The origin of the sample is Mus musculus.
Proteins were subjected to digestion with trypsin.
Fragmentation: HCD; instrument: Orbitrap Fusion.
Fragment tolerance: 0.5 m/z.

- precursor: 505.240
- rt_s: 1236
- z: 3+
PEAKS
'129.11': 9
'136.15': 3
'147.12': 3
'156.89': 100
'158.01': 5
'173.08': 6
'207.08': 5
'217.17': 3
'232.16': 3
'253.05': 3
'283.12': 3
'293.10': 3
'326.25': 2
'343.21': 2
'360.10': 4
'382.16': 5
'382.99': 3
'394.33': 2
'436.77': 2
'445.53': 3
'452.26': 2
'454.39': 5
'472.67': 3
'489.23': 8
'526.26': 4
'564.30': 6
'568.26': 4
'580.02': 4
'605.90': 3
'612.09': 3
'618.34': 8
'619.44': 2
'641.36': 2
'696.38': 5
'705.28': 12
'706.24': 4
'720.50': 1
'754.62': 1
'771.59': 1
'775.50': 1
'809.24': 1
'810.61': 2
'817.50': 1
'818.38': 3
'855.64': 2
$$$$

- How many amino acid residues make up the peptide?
  Its length is 13 residues.

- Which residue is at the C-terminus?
  Arginine (R)

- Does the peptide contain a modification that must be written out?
  Nope.

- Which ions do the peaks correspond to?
  232.16 [y2], 360.10 [y3], 489.23 [y4], 618.34 [y5], 705.28 [y6], 818.38 [y7], 382.16 [b3], 568.26 [b5], 696.38 [b6], 217.17 [a2], 619.44 [y5+i], 706.24 [y6+i]

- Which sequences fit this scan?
  1. MLHDAQLSEEQGR - secure

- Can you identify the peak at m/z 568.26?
  The peak at m/z 568.26 is the ion b5, which here means the first 5 residues (MLHDA), charge 1+.

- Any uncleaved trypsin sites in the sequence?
  The peptide contains none.

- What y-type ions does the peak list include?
  y2, y3, y4, y5, y6 and y7.